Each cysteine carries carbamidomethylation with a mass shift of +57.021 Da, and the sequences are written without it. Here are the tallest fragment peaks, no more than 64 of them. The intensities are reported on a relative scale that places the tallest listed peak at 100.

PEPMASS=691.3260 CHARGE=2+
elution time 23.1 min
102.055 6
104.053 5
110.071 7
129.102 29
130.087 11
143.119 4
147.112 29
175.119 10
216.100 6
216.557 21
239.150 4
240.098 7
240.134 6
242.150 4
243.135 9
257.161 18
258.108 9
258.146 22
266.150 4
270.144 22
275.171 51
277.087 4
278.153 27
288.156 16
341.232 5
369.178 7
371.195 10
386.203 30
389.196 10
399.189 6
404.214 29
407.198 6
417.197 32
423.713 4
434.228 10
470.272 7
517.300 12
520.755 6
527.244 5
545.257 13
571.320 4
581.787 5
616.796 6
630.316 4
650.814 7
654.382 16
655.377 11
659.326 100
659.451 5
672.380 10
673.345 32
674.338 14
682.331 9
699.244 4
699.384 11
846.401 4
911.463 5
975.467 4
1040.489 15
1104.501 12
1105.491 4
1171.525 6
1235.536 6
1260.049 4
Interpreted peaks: 147.11 (y1), 278.15 (y2), 407.20 (y3), 341.23 (b3), 470.27 (b4), 571.32 (b5), 699.38 (b6), 846.40 (b7), 423.71 (b7(2+)), 975.47 (b8), 1104.50 (b9), 1235.54 (b10), 129.10 (y1-H2O), 130.09 (y1-NH3), 911.46 (b8-CH4SO), 659.33 (parent-CH4SO(2+)), 682.33 (parent-H2O(2+)), 102.06 (imm. E), 104.05 (imm. M)
Ranked matches: {"RALETQM(ox)EEMK": "99%"}
Mods: oxidation on M7
Monoisotopic mass: 1380.6377 Da
Error: -0.2 ppm
Bonds covered: 8 of 10
Protein's organism: Mus musculus

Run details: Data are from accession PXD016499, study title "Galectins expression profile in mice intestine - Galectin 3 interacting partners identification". The sample was obtained from Mus musculus. Conditions of this sample: strain: C57BL/6; material: jejunum enterocytes. Peptides were generated by digestion with trypsin. Acquired with HCD fragmentation.